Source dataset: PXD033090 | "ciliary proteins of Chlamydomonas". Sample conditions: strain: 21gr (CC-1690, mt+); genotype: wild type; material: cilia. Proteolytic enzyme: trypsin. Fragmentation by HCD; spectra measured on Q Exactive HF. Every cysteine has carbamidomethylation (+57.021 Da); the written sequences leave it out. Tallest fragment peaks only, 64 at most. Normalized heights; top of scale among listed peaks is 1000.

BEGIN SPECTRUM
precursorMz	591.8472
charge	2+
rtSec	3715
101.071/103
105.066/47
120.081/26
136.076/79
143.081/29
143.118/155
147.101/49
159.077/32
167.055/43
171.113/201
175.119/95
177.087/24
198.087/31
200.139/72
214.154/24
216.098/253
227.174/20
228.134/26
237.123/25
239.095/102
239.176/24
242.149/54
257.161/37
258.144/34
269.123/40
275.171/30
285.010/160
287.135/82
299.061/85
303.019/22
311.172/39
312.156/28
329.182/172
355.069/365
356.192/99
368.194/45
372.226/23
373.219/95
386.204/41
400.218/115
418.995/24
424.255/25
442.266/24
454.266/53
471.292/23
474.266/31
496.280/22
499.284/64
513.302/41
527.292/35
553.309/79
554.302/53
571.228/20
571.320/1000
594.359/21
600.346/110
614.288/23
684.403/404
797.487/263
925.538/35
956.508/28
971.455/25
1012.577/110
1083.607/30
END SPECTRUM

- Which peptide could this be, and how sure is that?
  {"VASQLLPTPTR": 0.99}

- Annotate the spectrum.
    571.32 y5
  684.40 y6
  797.49 y7
  216.10 internal SQ
  171.11 b2
  329.18 internal SQL
  143.12 a2
  400.22 internal ASQL
  1012.58 y9
  101.07 Q immonium
  356.19 y3-NH3
  175.12 y1
  373.22 y3
  287.14 internal ASQ
  553.31 y5-H2O
  499.28 b5
  242.15 internal QL
  454.27 y8-H2O++
  368.19 b4-H2O
  386.20 b4
  269.12 internal ASQ-H2O
  311.17 internal SQL-H2O
  925.54 y8
  258.14 b3
  159.08 internal AS
  474.27 y4
  198.09 internal SQ-H2O
  1083.61 y10
  214.15 internal QL-CO
  442.27 internal SQLL
  471.29 a5
  594.36 b6-H2O
  227.17 internal LL